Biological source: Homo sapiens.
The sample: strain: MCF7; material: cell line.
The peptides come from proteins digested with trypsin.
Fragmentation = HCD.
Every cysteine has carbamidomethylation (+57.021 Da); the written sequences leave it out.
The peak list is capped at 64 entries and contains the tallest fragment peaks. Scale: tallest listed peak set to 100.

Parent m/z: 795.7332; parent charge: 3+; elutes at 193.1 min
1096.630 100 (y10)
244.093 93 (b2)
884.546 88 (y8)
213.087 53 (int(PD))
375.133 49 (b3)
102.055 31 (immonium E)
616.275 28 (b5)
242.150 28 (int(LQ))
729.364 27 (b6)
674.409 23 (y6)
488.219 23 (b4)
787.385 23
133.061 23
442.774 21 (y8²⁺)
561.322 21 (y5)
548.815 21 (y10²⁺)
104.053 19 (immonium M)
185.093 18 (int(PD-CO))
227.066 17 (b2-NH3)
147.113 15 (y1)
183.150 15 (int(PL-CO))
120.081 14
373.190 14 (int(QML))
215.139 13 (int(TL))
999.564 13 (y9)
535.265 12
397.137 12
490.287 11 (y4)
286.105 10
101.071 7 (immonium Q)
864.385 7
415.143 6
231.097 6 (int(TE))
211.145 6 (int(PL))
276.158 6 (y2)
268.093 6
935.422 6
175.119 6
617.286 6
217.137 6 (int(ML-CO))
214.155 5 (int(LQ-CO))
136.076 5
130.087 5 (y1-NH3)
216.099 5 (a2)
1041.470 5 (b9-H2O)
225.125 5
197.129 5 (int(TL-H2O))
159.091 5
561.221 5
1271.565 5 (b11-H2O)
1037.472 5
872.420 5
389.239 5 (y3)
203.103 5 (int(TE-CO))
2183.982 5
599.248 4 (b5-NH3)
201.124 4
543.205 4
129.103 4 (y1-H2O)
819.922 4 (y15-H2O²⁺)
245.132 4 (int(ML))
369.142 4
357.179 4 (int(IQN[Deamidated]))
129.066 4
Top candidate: DQMLQIQN[Deamidated]STEPDPLLATLEK (0.60) or DQMLQIQ[Deamidated]NSTEPDPLLATLEK (0.35)
Protein's organism: Homo sapiens | Precursor neutral mass: 2384.178 Da